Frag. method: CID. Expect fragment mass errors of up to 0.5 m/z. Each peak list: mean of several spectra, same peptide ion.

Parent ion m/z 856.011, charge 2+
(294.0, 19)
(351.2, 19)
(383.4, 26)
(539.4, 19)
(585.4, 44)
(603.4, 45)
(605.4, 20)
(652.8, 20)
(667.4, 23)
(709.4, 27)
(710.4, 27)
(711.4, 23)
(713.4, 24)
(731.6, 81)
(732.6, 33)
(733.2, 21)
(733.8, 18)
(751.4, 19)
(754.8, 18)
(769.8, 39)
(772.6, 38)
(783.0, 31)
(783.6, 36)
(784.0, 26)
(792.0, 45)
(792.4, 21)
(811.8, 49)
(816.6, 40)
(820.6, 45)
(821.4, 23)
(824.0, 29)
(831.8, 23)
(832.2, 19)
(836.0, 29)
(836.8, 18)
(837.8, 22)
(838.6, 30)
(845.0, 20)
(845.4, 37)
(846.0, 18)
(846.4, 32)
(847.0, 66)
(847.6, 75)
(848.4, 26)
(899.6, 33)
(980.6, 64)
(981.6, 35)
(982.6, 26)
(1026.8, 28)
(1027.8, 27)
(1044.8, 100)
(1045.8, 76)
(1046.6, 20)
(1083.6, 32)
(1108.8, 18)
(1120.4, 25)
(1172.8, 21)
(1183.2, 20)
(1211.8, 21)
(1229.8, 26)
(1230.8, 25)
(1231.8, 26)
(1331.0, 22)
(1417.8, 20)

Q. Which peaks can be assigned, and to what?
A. y5 at 603.4 | y6 +K at 731.6 | y9 +PTD at 1044.8 | y10 +K at 1172.8 | y11 +G at 1229.8 | y15(2+) at 820.6 | b4 at 383.4 | b6 +VG at 539.4 | b7 +K at 667.4 | b10 +PTD at 980.6 | b11 +K at 1108.8 | b14 +PVL at 1417.8 | b15(2+) +F at 783.0 | y5-H2O at 585.4 | y11-H2O at 1211.8 | precursor-H2O(2+) at 847.0 | y6 M+1 at 732.6 | b10 M+1 at 981.6 | y9 M+1 at 1045.8 | y11 M+1 at 1230.8

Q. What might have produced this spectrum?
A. APTIVGKPTDKPVLFK
Confidence in the match: 0.98